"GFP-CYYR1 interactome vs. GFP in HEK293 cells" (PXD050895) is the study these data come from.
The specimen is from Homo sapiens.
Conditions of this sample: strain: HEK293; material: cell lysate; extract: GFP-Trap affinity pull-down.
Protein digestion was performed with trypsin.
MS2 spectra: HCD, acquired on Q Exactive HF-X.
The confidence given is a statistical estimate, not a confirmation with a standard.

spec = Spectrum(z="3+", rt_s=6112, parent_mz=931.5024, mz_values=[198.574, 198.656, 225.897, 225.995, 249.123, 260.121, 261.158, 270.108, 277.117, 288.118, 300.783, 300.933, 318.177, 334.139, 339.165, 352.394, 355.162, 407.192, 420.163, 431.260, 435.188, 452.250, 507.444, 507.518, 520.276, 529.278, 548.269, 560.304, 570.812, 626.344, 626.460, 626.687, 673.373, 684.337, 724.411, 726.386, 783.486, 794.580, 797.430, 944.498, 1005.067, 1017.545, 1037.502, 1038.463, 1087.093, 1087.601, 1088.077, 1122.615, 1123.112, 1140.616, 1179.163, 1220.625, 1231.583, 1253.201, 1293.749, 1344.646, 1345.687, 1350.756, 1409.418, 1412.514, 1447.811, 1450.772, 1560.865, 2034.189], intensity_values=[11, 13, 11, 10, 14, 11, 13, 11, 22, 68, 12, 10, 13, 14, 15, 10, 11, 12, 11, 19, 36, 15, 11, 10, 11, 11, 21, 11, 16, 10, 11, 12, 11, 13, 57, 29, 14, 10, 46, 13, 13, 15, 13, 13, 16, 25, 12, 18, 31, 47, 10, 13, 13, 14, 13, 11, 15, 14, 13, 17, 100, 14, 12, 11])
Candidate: TGEFLAFQ(deam)TVHLPPLPEQLLELGNK - leaning, 70% or TGEFLAFQTVHLPPLPEQLLELGNK picked at isotope +1 - doubtful, 15%
Observed mass: 2791.485 Da
Marked peaks (first sequence): y13 1447.811 | b3 288.118 | y13^2 724.411 | y10 1140.616 | b4 435.188 | y20^2 1123.112 | y19^2 1087.601 | int. EF 277.117 | b5 548.269 | y4 431.260 | y10-18 1122.615 | y10^2 570.812 | b12 1345.687 | y12 1350.756 | int. GEF 334.139 | int. EF-28 249.123 | y22^2 1253.201 | y18-18^2 1005.067 | y3 318.177 | y2 261.158 | a4 407.192 | b3-18 270.108 | y5 560.304 | a3 260.121 | int. PEQ 355.162 | a5 520.276